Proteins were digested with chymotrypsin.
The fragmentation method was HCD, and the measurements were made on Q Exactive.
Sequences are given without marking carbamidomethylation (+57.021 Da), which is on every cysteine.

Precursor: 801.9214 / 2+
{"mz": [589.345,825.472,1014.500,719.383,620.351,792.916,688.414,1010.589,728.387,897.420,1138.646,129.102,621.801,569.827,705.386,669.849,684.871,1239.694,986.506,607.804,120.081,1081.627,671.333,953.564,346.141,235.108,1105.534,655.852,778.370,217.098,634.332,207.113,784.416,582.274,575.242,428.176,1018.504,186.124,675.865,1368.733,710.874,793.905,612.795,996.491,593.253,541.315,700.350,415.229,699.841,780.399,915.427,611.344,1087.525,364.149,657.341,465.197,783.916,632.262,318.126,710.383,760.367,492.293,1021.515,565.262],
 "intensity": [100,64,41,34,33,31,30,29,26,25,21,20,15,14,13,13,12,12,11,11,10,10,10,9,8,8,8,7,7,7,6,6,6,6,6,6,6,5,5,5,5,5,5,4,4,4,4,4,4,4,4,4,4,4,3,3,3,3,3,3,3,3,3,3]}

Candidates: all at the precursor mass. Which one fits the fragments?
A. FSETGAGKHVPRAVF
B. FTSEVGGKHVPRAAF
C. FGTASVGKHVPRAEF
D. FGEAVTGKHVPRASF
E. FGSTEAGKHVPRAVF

Answer: A
Looking at matched b and y ions, we get 25 for A, 5 for B, 2 for C, 3 for D and 16 for E.

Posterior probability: 99%
Assigned peaks:
* 120.08 = immonium F
* 186.12 = internal-GK
* 207.11 = a2
* 217.10 = b2-H2O
* 235.11 = b2
* 318.13 = internal-SET
* 346.14 = b3-H2O
* 364.15 = b3
* 465.20 = b4
* 492.29 = y4
* 541.32 = y10²⁺
* 565.26 = a6
* 569.83 = y11²⁺
* 575.24 = b6-H2O
* 589.35 = y5
* 593.25 = b6
* 611.34 = y12-H2O²⁺
* 620.35 = y12²⁺
* 632.26 = b7-H2O
* 634.33 = b12²⁺
* 669.85 = b13²⁺
* 675.87 = y13-H2O²⁺
* 684.87 = y13²⁺
* 688.41 = y6
* 710.38 = b14-H2O²⁺
* 710.87 = b14-NH3²⁺
* 719.38 = b14²⁺
* 728.39 = y14²⁺
* 760.37 = b8-H2O
* 778.37 = b8
* 792.92 = precursor-H2O²⁺
* 825.47 = y7
* 897.42 = b9-H2O
* 915.43 = b9
* 953.56 = y8
* 986.51 = a10
* 996.49 = b10-H2O
* 1010.59 = y9
* 1014.50 = b10
* 1081.63 = y10
* 1138.65 = y11
* 1239.69 = y12
* 1368.73 = y13